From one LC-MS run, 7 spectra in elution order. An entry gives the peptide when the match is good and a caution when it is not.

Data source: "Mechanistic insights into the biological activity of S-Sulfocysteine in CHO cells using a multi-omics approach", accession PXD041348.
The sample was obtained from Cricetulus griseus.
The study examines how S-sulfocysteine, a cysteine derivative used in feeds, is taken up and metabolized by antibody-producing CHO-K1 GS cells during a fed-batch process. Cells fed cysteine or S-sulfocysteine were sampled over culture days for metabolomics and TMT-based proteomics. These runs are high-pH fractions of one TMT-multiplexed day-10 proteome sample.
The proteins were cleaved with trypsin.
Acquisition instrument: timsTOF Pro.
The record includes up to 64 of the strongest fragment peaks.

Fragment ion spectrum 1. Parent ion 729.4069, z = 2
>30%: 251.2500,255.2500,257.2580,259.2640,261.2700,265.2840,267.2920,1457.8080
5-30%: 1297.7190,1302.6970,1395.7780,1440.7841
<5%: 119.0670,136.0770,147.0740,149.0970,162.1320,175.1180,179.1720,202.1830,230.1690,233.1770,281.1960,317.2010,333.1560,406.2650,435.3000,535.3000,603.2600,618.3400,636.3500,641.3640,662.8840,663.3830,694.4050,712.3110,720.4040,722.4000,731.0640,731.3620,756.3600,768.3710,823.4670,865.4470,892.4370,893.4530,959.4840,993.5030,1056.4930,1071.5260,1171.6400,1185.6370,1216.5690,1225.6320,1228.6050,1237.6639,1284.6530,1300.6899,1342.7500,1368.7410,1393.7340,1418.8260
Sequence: [TMTpro]-TETQEK[TMTpro]N, 0.75
Fragment matches: 406.2650 = b1, 535.3000 = b2, 618.3400 = b3-H2O, 636.3500 = b3, 663.3830 = b6++, 694.4050 = y3, 720.4040 = precursor-H2O++, 893.4530 = b5, 1457.8080 = precursor

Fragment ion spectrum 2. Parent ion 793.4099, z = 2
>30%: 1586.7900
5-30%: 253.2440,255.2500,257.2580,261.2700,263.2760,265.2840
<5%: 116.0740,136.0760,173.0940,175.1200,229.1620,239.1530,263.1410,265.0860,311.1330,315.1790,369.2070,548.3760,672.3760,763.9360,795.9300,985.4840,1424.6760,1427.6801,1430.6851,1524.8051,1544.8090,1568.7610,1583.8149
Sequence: [TMTpro]-TSYEEALANQR, 0.75
Fragment matches: 136.0760 = immonium Y, 175.1200 = y1, 672.3760 = y6, 985.4840 = b6

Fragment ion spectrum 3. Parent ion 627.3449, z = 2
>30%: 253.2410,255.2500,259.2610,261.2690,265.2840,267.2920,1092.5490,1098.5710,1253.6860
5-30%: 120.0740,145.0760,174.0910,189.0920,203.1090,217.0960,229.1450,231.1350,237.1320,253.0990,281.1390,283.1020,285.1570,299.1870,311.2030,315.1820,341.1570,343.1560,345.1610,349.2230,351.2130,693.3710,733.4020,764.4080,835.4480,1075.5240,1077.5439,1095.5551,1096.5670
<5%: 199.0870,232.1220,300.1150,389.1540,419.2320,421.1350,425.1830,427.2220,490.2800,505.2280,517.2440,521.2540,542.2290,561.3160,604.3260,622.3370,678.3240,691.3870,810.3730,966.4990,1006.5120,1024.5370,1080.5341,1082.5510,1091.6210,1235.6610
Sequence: [TMTpro]-SETAAAMLR, 0.80
Fragment matches: 237.1320 = y4-NH3++, 490.2800 = y4, 561.3160 = y5, 604.3260 = b3-H2O, 622.3370 = b3, 693.3710 = b4, 733.4020 = y7, 764.4080 = b5, 835.4480 = b6, 966.4990 = b7, 1253.6860 = precursor

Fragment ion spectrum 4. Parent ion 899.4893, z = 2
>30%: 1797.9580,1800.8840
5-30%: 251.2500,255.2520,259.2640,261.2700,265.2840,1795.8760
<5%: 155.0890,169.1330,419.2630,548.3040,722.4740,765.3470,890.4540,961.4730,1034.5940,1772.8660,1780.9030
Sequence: [TMTpro]-NEGC[Carbamidomethyl]PVDATVK[TMTpro], 0.90
Precursor mass error: +2.9 ppm
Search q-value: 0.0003
Cleavage: one end was not made by the enzyme
Fragment matches: 419.2630 = b1, 548.3040 = b2, 722.4740 = y4, 765.3470 = b4, 961.4730 = b6, 1797.9580 = precursor

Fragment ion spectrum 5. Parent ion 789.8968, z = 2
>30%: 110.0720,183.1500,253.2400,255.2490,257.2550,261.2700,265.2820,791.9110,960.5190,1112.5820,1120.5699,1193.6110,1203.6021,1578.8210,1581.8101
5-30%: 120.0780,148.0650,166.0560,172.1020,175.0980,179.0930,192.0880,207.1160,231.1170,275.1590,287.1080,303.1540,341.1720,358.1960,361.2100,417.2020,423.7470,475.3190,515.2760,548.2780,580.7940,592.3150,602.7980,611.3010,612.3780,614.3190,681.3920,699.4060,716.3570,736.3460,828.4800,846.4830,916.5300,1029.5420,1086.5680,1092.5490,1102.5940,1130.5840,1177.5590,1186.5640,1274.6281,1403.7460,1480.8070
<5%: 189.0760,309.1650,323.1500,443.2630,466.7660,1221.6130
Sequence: [TMTpro]-VAHSFNC[Carbamidomethyl]TPIE, 0.99
Precursor mass error: -2.7 ppm
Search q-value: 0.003
Taxon: Cricetulus griseus
Cleavage: one end was not made by the enzyme
Fragment matches: 110.0720 = immonium H, 120.0780 = immonium F, 358.1960 = y3, 423.7470 = b5++, 475.3190 = b2, 602.7980 = b8-NH3++, 611.3010 = b8++, 612.3780 = b3, 681.3920 = b4-H2O, 699.4060 = b4, 828.4800 = b5-H2O, 846.4830 = b5, 960.5190 = b6, 1092.5490 = a7, 1120.5699 = b7, 1193.6110 = a8, 1203.6021 = b8-H2O, 1221.6130 = b8

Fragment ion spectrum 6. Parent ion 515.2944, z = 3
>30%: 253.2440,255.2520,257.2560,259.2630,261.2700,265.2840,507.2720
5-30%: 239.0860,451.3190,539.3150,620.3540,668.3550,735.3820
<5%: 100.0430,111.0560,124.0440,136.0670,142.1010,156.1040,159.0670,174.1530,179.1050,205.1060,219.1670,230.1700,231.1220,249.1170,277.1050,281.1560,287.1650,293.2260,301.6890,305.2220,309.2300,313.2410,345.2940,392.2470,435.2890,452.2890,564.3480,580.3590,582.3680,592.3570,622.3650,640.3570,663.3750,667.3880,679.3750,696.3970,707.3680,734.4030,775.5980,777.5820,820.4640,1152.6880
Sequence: [TMTpro]-SDIDLNMK[TMTpro], 0.90
Precursor mass error: +2.6 ppm
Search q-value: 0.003
Cleavage: one end was not made by the enzyme
Fragment matches: 392.2470 = b1, 451.3190 = y1, 507.2720 = b2, 564.3480 = y2-H2O, 582.3680 = y2, 592.3570 = a3, 620.3540 = b3, 679.3750 = y3-NH3, 696.3970 = y3, 735.3820 = b4

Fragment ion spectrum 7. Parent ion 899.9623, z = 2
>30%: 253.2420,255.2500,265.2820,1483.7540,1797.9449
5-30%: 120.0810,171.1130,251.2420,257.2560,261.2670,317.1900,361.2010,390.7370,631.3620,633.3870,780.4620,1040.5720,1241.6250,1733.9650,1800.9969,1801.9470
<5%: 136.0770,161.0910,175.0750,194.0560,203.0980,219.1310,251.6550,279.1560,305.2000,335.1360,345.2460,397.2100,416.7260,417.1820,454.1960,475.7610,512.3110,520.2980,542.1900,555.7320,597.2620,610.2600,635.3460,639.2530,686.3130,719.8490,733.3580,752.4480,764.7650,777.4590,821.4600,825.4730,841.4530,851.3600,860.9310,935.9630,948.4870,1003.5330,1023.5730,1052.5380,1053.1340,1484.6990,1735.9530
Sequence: [TMTpro]-SQIFSTASDNQPTV, 0.35
Fragment matches: 120.0810 = immonium F, 219.1310 = y2, 520.2980 = b2, 633.3870 = b3, 780.4620 = b4, 1241.6250 = b9, 1483.7540 = b11